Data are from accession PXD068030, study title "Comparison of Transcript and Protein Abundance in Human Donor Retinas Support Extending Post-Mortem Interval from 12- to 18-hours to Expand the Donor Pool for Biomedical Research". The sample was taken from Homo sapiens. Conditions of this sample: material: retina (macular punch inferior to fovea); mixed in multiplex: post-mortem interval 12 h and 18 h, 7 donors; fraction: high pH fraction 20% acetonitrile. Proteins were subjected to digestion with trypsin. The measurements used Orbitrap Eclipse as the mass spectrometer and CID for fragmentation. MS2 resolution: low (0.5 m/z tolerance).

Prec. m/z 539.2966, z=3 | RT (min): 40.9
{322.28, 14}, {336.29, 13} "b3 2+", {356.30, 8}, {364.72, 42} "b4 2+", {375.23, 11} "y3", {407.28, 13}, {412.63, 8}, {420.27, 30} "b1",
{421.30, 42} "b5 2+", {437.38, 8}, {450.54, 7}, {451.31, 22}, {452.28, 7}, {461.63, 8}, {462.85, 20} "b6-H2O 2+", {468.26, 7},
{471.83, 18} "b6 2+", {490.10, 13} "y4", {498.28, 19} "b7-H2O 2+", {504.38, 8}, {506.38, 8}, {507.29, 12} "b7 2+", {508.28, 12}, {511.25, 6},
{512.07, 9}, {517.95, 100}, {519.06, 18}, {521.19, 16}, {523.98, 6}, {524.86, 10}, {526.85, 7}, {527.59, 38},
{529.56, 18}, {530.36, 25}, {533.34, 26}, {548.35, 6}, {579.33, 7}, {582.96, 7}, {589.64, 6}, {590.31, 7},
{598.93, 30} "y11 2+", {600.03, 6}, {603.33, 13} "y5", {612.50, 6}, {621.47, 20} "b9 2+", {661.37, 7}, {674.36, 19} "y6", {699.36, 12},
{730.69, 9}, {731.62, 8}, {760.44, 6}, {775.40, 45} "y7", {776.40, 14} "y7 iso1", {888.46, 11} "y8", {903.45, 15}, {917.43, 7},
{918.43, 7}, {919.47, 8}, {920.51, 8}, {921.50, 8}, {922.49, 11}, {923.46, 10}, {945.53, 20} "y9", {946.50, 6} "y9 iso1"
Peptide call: (tmtpro)-DNHGLTALDTVR [99%]
PTMs: a TMTpro tag on the N-terminus | Formula: C62[13C]7H115N19[15N]2O23 | Theoretical neutral mass: 1614.8650 Da | Share of listed intensity explained: 41% | Source protein: Ankyrin repeat and SAM domain-containing protein 1A (ANKS1A, Q92625) | Organism: Homo sapiens | Order taken from the database: N2-H3, T10-R12